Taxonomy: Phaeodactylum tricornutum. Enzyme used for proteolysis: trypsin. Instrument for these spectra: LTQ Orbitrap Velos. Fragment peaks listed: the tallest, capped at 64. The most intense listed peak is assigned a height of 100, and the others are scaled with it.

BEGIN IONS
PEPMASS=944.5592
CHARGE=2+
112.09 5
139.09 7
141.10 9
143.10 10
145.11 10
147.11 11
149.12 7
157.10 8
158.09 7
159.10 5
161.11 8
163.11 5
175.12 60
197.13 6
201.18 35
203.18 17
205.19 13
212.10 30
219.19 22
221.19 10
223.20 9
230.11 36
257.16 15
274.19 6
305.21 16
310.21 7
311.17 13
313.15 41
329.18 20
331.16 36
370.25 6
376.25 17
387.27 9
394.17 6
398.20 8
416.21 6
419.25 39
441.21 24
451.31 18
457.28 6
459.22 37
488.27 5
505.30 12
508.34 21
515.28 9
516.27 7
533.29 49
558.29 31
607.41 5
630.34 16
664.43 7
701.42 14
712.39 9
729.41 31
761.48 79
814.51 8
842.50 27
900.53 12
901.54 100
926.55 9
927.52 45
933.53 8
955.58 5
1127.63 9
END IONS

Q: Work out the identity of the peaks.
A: y2 +GK[+304.2054] at 508.34, y3 +V at 607.41, y4 +G at 664.43, y5 +P at 761.48, y7 +GD at 933.53, b1 +[+304.2054]-N at 419.25, b2 +N at 533.29, b3 +P at 630.34, b4 +V at 729.41, b5 +L at 842.50, b6 +I at 955.58, b8 +GD at 1127.63, b2-H2O at 515.28, b2-NH3 at 516.27, b4-NH3 at 712.39, a2 at 505.30, a4 at 701.42, internal-NPV at 311.17, intact tag at 305.21

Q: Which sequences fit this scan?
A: [+304.2054]-NNPVLIGDPGVGK[+304.2054], 0.99